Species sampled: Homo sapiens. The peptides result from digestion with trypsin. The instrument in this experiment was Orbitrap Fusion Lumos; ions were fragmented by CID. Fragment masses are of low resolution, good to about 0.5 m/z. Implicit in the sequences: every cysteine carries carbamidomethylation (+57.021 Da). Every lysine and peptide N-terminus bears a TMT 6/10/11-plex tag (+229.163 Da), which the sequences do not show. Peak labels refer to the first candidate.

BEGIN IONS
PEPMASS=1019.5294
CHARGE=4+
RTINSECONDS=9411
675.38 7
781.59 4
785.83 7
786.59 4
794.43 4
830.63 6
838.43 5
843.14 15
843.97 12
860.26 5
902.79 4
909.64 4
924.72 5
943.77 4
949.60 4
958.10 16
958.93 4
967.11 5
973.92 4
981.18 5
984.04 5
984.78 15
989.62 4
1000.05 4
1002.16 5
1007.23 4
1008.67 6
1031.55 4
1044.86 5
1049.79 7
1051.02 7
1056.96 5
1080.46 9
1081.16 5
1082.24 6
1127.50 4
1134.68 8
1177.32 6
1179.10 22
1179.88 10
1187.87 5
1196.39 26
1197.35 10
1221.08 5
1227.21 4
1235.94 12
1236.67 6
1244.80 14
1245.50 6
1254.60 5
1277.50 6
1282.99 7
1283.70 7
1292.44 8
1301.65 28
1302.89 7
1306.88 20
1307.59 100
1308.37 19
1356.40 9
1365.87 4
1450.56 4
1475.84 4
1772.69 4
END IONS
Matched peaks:
- 675.38: b4
- 838.43: b5
- 843.14: b11++
- 958.10: b13++
- 1031.55: y6
- 1081.16: y15++
- 1179.10: b17++
- 1196.39: y17++
- 1235.94: b18++
- 1244.80: y18-H2O++ or y27+++
- 1292.44: b19++
- 1356.40: b20++
Best match: DAMQYASESKDTELAEELLQWFLQEEKR, high, 99%
Modifications: only the fixed ones; Monoisotopic mass: 4074.0864 Da; Error: +0.5 ppm; Intensity explained: 24%; Source protein: Clathrin heavy chain 1 (CLTC, Q00610); Protein positions: 1536-1563; Observed mass: 4074.088 Da; Stretches of unproven order: D1-Q4, A6-D11, T12-E13, L14-E17, W21-F22, L23-R28